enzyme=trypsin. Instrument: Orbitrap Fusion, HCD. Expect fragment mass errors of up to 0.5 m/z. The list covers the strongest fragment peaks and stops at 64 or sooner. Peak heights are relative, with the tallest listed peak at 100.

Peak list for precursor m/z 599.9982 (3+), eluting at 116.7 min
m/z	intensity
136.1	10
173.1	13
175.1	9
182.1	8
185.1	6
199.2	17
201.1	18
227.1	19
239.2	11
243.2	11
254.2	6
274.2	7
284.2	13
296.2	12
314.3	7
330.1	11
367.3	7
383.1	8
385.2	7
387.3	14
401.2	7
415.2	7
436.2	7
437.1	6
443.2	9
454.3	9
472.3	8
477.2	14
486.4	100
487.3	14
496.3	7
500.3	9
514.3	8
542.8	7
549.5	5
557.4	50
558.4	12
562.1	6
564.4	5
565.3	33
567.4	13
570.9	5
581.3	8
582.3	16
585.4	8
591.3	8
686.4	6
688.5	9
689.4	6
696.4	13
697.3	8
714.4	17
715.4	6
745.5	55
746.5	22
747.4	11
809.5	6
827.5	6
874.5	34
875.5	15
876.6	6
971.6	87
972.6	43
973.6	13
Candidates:
#1 EALASLELPEGMGLIVR, 99%
PTMs: none | Calculated mass: 1796.9706 Da | Explained intensity: 66% | Backbone bonds with an ion: 15 of 16 | Order not shown by the fragments: E1-A2
Annotation: a2 (173.1), y1 (175.1), b2 (201.1), y2 (274.2), b3-H2O (296.2), b3 (314.3), b4-H2O (367.3), b4 (385.2), y3 (387.3), b5 (472.3), y9(2+) (486.4), y4 (500.3), y10(2+) (542.8), y5 (557.4), y5+i (558.4), b6-H2O (567.4), b6 (585.4), a7 (686.4), y6 (688.5), b7-H2O (696.4), b7-H2O+i (697.3), b7 (714.4), b7+i (715.4), y7 (745.5), y7+i (746.5), b8-H2O (809.5), b8 (827.5), y8 (874.5), y8+i (875.5), y9 (971.6), y9+i (972.6)